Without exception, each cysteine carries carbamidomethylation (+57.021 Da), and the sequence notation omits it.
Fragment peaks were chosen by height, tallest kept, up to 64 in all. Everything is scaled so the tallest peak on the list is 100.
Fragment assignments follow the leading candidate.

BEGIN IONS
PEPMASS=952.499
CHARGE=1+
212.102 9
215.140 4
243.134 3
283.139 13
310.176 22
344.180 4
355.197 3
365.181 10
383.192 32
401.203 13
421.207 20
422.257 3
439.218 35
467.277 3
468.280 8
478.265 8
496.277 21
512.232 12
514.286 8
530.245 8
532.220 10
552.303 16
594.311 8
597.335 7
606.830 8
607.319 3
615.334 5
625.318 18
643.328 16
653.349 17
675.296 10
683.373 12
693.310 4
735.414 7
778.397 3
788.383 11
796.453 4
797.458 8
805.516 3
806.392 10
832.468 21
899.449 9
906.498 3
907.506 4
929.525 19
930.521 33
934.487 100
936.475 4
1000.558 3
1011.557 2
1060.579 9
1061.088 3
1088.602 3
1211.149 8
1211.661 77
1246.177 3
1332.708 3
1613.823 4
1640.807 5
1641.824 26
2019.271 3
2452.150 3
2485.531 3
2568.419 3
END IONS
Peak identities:
310.18 y2 +YK
439.22 y3 +E
552.30 y4 +I
653.35 y5 +T
401.20 b4
514.29 b5 +I
643.33 b6 +E
806.39 b7 +Y
421.21 y3-H2O
383.19 b4-H2O
496.28 b5-H2O
625.32 b6-H2O
788.38 b7-H2O
615.33 a6
778.40 a7
934.49 parent-H2O
215.14 internal IT
243.13 internal IE
344.18 internal TIE
Shortlist: {"EGITIEYK": 0.99}
PTMs: none; Chemical formula: C43H69N9O15; Calculated mass: 951.4913 Da; Share of listed intensity explained: 47%; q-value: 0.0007; Species: Nematostella vectensis; Observed mass: 951.492 Da; Order not shown by the fragments: E1-I3

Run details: Organism: Nematostella vectensis. Proteolysis: trypsin. These spectra were measured on Q Exactive. Charge deconvolution was applied to those fragments whose charge was readable.